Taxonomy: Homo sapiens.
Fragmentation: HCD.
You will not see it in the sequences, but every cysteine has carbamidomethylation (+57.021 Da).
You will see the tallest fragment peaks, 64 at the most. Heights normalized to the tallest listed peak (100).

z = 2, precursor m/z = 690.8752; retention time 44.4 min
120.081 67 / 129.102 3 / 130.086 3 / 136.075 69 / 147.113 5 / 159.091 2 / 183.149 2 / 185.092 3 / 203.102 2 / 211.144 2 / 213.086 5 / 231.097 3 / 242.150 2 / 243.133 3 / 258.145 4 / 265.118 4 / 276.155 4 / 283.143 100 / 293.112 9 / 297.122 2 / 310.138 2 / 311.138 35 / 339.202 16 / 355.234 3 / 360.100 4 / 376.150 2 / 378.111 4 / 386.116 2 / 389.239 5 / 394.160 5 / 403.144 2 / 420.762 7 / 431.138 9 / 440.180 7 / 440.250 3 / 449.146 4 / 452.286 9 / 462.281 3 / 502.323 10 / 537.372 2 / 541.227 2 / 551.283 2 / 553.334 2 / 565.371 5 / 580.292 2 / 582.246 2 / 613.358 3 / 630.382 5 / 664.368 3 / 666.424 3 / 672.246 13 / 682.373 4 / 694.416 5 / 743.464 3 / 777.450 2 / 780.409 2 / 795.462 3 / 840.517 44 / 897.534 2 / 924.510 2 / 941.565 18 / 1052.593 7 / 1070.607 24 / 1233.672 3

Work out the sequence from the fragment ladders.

A neutral mass of 1379.736 Da follows from the precursor at m/z 690.8752 with charge 2+.

y series | from C-terminus | start H2O + H+ (19.018):
y1 147.113: +128.095 = K
y2 276.155: +129.042 = E
y3 389.239: +113.084 = L/I
y4 502.323: +113.084 = L/I
y5 630.382: +128.059 = Q
y6 743.464: +113.082 = L/I
y7 840.517: +97.053 = P
y8 941.565: +101.048 = T
y9 1070.607: +129.042 = E
y10 1233.672: +163.065 = Y
Taking the last y ion from MH+ leaves 147.07 = F

Here is the b series, read from the N-terminus and starting from a proton (1.007):
b2 311.138: +310.131 = a gap consistent with F + Y
b3 440.180: +129.042 = E
b4 541.227: +101.047 = T

The matching sequence is FYETPLQLLEK, which has a calculated mass of 1379.734 Da. The mass differences alone cannot distinguish L from I.

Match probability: 0.99
Fragment matches: immonium F at 120.081, y1-H2O at 129.102, y1-NH3 at 130.086, immonium Y at 136.075, y1 at 147.113, int(PL-CO) at 183.149, int(ET-CO) at 203.102, int(PL) at 211.144, int(ET-H2O) at 213.086, int(ET) at 231.097, int(LQ) at 242.150, int(LE) at 243.133, y2-H2O at 258.145, int(YE-CO) at 265.118, y2 at 276.155, a2 at 283.143, int(YE) at 293.112, b2 at 311.138, int(PLQ) at 339.202, int(LQL) at 355.234, int(YET-H2O) at 376.150, y3 at 389.239, int(YET) at 394.160, y7++ at 420.762, b3 at 440.180, int(TPLQ) at 440.250, int(PLQL) at 452.286, y8-H2O++ at 462.281, y4 at 502.323, b4 at 541.227, int(PLQLL) at 565.371, y5-NH3 at 613.358, y5 at 630.382, int(PLQLLE) at 694.416, y6 at 743.464, y7 at 840.517, y8 at 941.565, y9-H2O at 1052.593, y9 at 1070.607, y10 at 1233.672